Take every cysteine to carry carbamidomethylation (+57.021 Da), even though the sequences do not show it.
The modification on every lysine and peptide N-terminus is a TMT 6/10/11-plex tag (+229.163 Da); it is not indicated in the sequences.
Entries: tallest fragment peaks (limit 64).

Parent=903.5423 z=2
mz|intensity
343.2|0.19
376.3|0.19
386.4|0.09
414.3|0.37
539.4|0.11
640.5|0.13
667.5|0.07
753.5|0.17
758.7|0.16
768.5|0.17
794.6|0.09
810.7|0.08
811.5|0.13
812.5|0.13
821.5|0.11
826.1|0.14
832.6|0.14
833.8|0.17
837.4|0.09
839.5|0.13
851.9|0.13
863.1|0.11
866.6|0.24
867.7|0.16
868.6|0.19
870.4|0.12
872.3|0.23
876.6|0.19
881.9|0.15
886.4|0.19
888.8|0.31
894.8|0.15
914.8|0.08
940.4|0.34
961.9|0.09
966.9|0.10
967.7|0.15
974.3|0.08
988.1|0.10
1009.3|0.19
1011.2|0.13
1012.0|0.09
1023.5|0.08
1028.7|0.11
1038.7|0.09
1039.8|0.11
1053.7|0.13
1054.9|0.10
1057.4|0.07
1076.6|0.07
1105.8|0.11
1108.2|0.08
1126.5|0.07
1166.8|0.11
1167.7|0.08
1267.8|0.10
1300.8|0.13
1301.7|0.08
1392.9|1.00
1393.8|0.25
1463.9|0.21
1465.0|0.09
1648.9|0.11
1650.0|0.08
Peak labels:
b1 343.2
y1 376.3
a2 386.4
b2 414.3
y2 539.4
b4 640.5
y3 667.5
b5 753.5
y4 768.5
y5-H2O 821.5
y5 839.5
b6 866.6
b6 iso1 867.7
parent-H2O^2+ 894.8
y6 940.4
b7 967.7
b8 1038.7
y7 1053.7
y8 1166.8
y8 iso1 1167.7
b10 1267.8
y10 1392.9
y10 iso1 1393.8
y11 1463.9
y11 iso1 1465.0
Candidates, best first:
1. LAPEIITATQYK, 0.99
Modified residues: only the fixed ones | Molecular formula: C78[13C]8H142N16[15N]2O23 | Mass error: -0.2 ppm | Matched intensity: 50% | Bonds covered: 10 of 11 | Precursor neutral mass: 1805.070 Da

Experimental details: The analysed material came from Homo sapiens. On-bead tryptic digestion of proximity-labeled proteins, TMT 11-plex labeling, high-pH reversed-phase fractionation into eight fractions; nanoLC C18 50 cm, Orbitrap Fusion with multinotch SPS-MS3 quantitation. Digestion of the proteins employed trypsin. Spectra from Orbitrap Fusion, fragmentation method CID. Low-resolution MS/MS; allow 0.5 m/z on fragment masses.